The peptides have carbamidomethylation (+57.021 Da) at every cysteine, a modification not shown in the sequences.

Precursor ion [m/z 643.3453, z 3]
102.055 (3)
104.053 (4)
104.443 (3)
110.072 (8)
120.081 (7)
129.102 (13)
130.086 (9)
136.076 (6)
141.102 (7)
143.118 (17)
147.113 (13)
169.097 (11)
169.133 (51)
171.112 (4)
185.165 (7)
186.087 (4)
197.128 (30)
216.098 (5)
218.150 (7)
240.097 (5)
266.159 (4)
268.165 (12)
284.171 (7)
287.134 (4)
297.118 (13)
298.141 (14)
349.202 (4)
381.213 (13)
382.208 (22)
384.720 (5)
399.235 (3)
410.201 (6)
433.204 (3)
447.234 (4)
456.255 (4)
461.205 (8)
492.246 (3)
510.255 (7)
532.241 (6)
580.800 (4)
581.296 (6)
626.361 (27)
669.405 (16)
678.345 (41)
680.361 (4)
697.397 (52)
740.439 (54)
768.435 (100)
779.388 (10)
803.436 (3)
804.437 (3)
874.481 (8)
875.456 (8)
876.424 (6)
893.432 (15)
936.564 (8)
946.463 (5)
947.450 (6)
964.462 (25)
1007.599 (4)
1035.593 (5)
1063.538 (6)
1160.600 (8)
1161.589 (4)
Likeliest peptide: RLEGLGAAPVANTPAEYAK 99%
Mods: none | Calculated monoisotopic mass: 1927.0163 Da | Intensity explained: 85% | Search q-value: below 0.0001 | Protein: Tripartite tricarboxylate transporter family receptor (L490_1740, A0ABR4RDL2) | Position in protein: 289-307 | Protein's organism: Bordetella bronchiseptica | Precursor neutral mass: 1927.014 Da
Fragment ions: immonium E (102.055) | y1-H2O+ (129.102) | y1-NH3+ (130.086) | immonium Y (136.076) | int AP-CO (141.102) | int GL-CO (143.118) | y1+ (147.113) | int AP (169.097) | int PV-CO (169.133) | int GL (171.112) | int AN (186.087) | int PV (197.128) | int NT (216.098) | y2+ (218.150) | int APV (268.165) | int ANT (287.134) | int PAE (298.141) | b7++ (349.202) | y3+ (381.213) | b3-NH3+ (382.208) | b8++ (384.720) | b3+ (399.235) | b4+ (456.255) | int PAEY (461.205) | y4-H2O+ (492.246) | y4+ (510.255) | int PAEYA (532.241) | y11++ (580.800) | y5+ (581.296) | b6+ (626.361) | a7+ (669.405) | y6+ (678.345) | b7+ (697.397) | a8+ (740.439) | b8+ (768.435) | y7+ (779.388) | y8+ (893.432) | y9-H2O+ (946.463) | y9-NH3+ (947.450) | y9+ (964.462) | a11+ (1007.599) | b11+ (1035.593) | y10+ (1063.538) | y11+ (1160.600)

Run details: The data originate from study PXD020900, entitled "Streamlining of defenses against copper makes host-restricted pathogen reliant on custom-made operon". The sample was taken from Bordetella bronchiseptica. The sample: material: cells; medium: Stainer-Scholte medium. Digest: trypsin. The instrument was Q Exactive.